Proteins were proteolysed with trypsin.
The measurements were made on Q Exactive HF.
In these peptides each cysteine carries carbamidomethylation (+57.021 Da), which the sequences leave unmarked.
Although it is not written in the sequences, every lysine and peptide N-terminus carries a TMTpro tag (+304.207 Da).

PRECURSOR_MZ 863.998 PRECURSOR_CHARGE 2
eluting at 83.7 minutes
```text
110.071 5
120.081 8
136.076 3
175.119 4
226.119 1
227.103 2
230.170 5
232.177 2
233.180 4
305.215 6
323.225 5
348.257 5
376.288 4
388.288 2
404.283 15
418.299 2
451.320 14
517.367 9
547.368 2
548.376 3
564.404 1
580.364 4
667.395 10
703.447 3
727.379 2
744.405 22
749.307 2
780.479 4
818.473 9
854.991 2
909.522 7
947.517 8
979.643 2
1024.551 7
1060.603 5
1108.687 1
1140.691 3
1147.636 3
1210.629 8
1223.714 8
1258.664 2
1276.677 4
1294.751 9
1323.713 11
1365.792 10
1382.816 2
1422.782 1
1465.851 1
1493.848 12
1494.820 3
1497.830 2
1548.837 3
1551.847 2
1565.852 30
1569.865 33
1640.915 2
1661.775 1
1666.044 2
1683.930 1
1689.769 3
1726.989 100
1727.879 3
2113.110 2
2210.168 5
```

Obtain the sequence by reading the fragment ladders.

For the precursor at m/z 863.998 in charge state 2+, the neutral mass is 1725.981 Da.

Take water plus a proton (19.018) as the start and read the y series from the C-terminus:
y1 451.320: +432.302 = K(+304.21)
y2 580.364: +129.044 = E
y3 667.395: +87.031 = S
y4 780.479: +113.084 = L/I
y5 909.522: +129.043 = E
y6 1024.551: +115.029 = D
y7 1210.629: +186.078 = W
y8 1323.713: +113.084 = L/I
Step from the final y ion to the whole peptide (MH+): 403.28 = V with the terminal +304.21

From a start of one proton (1.007), the b ions read from the N-terminal end:
b1 404.283: +403.276 = V with the terminal +304.21
b2 517.367: +113.084 = L/I
b3 703.447: +186.080 = W
b4 818.473: +115.026 = D
b5 947.517: +129.044 = E
b6 1060.603: +113.086 = L/I
b7 1147.636: +87.033 = S
b8 1276.677: +129.041 = E
The whole peptide (MH+ - H2O) lies 432.30 above the last b ion, matching K(+304.21)

For the matched peptide, VLWDELSEK, the calculated mass is 1725.980 Da. Note that the steps do not separate L from I.

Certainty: 0.99
What each peak is: 305.215 = intact tag; 376.288 = a1; 404.283 = b1; 451.320 = y1; 517.367 = b2; 580.364 = y2; 667.395 = y3; 703.447 = b3; 780.479 = y4; 818.473 = b4; 854.991 = parent-H2O^2+; 909.522 = y5; 947.517 = b5; 1024.551 = y6; 1060.603 = b6; 1147.636 = b7; 1210.629 = y7; 1258.664 = b8-H2O; 1276.677 = b8; 1323.713 = y8; 1726.989 = parent